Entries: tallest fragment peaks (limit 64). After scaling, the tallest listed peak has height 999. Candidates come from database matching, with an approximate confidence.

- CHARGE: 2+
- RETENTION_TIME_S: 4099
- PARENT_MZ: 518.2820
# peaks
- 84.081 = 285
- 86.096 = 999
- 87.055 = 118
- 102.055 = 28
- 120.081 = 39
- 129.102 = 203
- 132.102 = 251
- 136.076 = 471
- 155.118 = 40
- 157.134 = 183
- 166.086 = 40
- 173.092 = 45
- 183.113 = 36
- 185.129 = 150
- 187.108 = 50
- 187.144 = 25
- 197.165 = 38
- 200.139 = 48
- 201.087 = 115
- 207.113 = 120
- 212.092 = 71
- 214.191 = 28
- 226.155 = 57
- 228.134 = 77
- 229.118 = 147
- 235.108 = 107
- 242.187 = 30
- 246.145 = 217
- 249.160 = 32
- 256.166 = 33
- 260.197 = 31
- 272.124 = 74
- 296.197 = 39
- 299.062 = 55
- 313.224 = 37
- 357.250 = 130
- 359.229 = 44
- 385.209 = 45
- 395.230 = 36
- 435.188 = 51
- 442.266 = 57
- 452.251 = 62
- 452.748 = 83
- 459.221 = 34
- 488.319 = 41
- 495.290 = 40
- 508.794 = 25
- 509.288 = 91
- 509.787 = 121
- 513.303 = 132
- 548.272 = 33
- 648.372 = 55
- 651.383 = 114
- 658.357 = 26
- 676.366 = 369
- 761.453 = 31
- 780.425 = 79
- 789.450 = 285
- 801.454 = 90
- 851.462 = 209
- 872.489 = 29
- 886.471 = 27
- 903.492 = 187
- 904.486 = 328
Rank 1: YAAEMIPKL
P(correct): 99%
Modified residues: none
Matched intensity: 37%
Bond coverage: 6 of 8
From protein: Signal recognition particle 19 kDa protein (SRP19, P09132)
Fragment annotation:
mz,ion
84.081,Imm-K-NH3
86.096,Imm-L/I
102.055,Imm-E
132.102,y1
136.076,Imm-Y
207.113,a2
235.108,b2
260.197,y2
272.124,int(AAE)
357.250,y3
435.188,b4
801.454,y7
872.489,y8
Looks chimeric with: KLAEAYLNL/2 at m/z 517.80, with b2 242.187, y2 246.145, b3 313.224, y3 359.229, b4 442.266, b5 513.303, b6 676.366, b7 789.450, b8 903.492

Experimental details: The biological material was derived from Homo sapiens. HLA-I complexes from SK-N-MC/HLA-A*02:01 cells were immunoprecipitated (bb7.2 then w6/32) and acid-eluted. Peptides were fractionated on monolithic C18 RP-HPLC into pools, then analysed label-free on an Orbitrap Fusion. The sample: run type: fraction series; strain: SK-N-MC expressing HLA-A*02:01; material: cells; health: Ewing sarcoma; treatment: interferon gamma; dose: 100 IU/mL; time: 24 h; extract: HLA class I peptides (bb7.2 immunoprecipitation); fraction: 3. No protease digestion was performed before the peptides were measured. Instrument: Orbitrap Fusion; fragmentation: HCD.